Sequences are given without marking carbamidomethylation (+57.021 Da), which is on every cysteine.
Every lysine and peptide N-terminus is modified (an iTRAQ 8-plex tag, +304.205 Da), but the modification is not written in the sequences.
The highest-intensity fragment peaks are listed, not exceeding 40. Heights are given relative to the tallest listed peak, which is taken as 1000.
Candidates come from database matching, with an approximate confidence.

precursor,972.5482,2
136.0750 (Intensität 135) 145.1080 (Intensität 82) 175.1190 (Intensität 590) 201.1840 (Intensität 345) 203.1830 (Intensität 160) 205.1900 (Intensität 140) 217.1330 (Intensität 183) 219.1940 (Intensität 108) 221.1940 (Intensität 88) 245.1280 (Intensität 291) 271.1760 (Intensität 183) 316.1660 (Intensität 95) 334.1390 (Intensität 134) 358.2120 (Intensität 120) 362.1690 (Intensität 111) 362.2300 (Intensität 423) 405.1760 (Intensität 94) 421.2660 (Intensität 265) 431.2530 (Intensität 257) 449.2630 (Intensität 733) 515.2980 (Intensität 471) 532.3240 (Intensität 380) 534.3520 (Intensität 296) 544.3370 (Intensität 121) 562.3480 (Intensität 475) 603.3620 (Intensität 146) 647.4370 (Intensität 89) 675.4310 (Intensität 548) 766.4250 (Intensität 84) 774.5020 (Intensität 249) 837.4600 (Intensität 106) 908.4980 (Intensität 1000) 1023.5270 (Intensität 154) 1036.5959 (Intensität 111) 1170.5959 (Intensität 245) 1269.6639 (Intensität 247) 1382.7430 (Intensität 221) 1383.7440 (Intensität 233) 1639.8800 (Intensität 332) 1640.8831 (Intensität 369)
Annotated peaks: immonium Y 136.0750, y1+ 175.1190, internal-PF-CO 217.1330, internal-PF 245.1280, y2-NH3+ 271.1760, internal-APF 316.1660, internal-FDA 334.1390, internal-PFI 358.2120, internal-VFD 362.1690, b1+ 362.2300, internal-FDAA 405.1760, a2+ 421.2660, b2-H2O+ 431.2530, b2+ 449.2630, y4-NH3+ 515.2980, y4+ 532.3240, a3+ 534.3520, b3-H2O+ 544.3370, b3+ 562.3480, y5+ 603.3620, a4+ 647.4370, b4+ 675.4310, y6+ 766.4250, b5+ 774.5020, y7+ 837.4600, y8+ 908.4980, y9+ 1023.5270, b7+ 1036.5959, y10+ 1170.5959, y11+ 1269.6639, y12+ 1382.7430, y12+ 13C 1383.7440
ID: GSILVFDAAYAPFIR, near certain
Mods: only the fixed ones
Calculated monoisotopic mass: 1943.0823 Da
Mass error: -0.3 ppm
Bonds covered: 12 of 14
Protein match: Aminotransferase class I/classII large domain-containing protein (PHATRDRAFT_22909, B7G959)
Protein positions: 245-259
Residues whose order the peaks leave open: P12-I14

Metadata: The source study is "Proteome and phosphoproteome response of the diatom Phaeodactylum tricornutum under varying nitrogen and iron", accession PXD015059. The sample originates from Phaeodactylum tricornutum. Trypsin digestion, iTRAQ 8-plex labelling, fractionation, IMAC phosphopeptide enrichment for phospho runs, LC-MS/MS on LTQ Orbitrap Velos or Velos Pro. Sample conditions: material: cells. Enzymatic digestion was performed using trypsin. Data acquired on LTQ Orbitrap Velos.